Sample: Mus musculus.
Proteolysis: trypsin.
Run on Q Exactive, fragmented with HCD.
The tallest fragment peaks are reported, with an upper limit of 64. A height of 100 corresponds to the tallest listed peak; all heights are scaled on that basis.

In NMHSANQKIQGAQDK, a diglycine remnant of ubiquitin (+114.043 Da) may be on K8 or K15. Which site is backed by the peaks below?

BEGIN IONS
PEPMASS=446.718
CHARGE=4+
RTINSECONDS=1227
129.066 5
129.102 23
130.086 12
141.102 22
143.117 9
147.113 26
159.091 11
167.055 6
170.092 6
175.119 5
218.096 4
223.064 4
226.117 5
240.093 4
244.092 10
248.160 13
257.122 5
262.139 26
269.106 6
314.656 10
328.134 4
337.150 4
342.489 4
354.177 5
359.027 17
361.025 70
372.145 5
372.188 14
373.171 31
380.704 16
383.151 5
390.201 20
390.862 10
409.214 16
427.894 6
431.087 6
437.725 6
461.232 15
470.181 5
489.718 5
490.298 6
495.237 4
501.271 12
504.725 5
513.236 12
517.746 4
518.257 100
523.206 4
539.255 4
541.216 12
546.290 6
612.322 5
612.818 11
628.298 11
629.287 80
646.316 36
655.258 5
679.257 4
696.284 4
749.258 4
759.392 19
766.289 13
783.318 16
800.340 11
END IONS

The modification is placed on K8, which gives NMHSANQK[GG]IQGAQDK. When tested against y2 at 262.139, y5 at 518.257 and y6 at 646.316, the placement at K8 holds and the placement at K15 does not.

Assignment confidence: near certain
Peak identities:
internal-GA	129.07
y1-18	129.10
y1-17	130.09
y1	147.11
a2	218.10
internal-QD	244.09
internal-QGA	257.12
y2	262.14
internal-MH	269.11
y6-18^2	314.66
b6^2	328.13
b8^3	342.49
y3-18	372.19
y3-17	373.17
b3	383.15
y3	390.20
y4	461.23
b4	470.18
y8^2	501.27
b8-17^2	504.73
b8^2	513.24
y5	518.26
b5-18	523.21
b5	541.22
y6-18	628.30
y6-17	629.29
y6	646.32
b6	655.26
y7	759.39
b7-17	766.29
b7	783.32